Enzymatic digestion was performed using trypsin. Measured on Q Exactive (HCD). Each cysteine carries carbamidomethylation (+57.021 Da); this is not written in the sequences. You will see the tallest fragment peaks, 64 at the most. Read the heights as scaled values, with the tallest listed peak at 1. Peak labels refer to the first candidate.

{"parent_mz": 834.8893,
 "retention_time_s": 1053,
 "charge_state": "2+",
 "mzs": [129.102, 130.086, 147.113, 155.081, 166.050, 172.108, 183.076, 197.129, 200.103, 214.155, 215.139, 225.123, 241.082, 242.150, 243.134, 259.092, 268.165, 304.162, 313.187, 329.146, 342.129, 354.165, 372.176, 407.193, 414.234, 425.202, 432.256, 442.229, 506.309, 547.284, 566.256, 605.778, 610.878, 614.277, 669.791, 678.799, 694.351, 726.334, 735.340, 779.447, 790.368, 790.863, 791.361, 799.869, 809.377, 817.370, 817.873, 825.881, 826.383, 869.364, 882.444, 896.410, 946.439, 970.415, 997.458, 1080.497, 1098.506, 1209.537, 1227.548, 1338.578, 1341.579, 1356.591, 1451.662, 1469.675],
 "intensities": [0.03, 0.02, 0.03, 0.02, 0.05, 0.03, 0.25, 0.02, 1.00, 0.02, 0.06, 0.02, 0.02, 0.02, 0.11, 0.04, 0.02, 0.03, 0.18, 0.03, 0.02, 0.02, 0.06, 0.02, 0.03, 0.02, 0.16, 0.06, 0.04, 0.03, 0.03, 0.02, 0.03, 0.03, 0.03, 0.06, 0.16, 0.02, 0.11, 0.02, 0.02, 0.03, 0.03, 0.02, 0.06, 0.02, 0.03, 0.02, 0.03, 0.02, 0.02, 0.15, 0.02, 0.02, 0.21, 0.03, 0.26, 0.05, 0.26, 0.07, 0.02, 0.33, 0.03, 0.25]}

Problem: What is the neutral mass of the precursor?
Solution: 1667.764 Da. Working: subtract the proton mass 1.00728 from the m/z, then multiply by 2.

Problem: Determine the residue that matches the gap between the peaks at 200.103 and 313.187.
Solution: Subtraction gives 113.084, which matches the residue mass of leucine or isoleucine (L/I) (113.084).

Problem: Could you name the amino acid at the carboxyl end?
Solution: The residue is lysine (K).

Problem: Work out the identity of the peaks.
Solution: 129.102 = y1-H2O, 130.086 = y1-NH3, 147.113 = y1, 172.108 = a2, 183.076 = b2-NH3, 200.103 = b2, 214.155 = int QI-CO, 215.139 = int IE-CO, 225.123 = int IE-H2O, 241.082 = int EE-H2O, 242.150 = int QI, 243.134 = int IE, 259.092 = int EE, 313.187 = b3, 354.165 = int IEE-H2O, 372.176 = int IEE, 414.234 = a4, 425.202 = b4-NH3, 432.256 = y3, 442.229 = b4, 547.284 = y4, 614.277 = y10++, 669.791 = y11-H2O++, 678.799 = y11++, 694.351 = y5, 726.334 = y12-H2O++, 735.340 = y12++, 790.368 = y13-H2O++, 790.863 = y13-NH3++, 791.361 = y6-H2O, 809.377 = y6, 825.881 = prec-H2O++, 826.383 = prec-NH3++, 896.410 = y7, 997.458 = y8, 1080.497 = y9-H2O, 1098.506 = y9, 1209.537 = y10-H2O, 1227.548 = y10, 1338.578 = y11-H2O, 1356.591 = y11, 1451.662 = y12-H2O, 1469.675 = y12

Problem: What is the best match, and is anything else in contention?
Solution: AQIEETTSDFDREK (0.99)

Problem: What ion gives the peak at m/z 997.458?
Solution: What appears at m/z 997.458 is y8, namely the last 8 residues (TSDFDREK), charge 1+.

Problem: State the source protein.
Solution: Chaperonin GroEL (groEL, L7VN33, Thermoclostridium stercorarium), residues 349 to 362 (shared; other genes: 1).